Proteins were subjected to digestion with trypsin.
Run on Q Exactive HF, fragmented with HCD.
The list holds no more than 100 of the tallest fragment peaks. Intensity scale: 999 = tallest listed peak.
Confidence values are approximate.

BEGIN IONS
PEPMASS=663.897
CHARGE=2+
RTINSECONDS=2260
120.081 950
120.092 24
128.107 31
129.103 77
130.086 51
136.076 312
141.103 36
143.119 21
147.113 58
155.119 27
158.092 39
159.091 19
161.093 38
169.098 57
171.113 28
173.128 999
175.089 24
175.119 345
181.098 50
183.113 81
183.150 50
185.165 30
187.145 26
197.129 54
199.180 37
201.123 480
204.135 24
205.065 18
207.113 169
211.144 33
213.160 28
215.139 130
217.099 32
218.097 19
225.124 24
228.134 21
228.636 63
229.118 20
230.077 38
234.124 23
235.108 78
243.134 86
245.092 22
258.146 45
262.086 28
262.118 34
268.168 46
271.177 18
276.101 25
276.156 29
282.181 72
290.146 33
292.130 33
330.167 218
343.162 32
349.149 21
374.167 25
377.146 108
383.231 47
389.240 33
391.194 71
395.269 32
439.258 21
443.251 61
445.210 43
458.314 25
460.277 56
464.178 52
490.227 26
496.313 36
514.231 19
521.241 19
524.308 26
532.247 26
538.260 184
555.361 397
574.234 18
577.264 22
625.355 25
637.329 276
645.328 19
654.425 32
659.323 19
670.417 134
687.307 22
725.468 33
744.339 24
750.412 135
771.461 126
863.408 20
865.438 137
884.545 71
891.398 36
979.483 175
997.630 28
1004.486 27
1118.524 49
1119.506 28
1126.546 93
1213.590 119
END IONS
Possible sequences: {"SIELITPIAIEK": "99%"}
Share of listed intensity explained: 32%
Bond coverage: 9 of 11
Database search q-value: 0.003
Peptide ends: one end was not made by the enzyme
Ions assigned:
147.11,y1
276.16,y2
389.24,y3
460.28,y4
670.42,y6
771.46,y7
884.55,y8
997.63,y9
201.12,b2
330.17,b3
443.25,b4
129.10,y1-H2O
130.09,y1-NH3
258.15,y2-H2O
183.11,b2-H2O
173.13,a2
282.18,int(PIA)
383.23,int(TPIA)
524.31,int(PIAIE)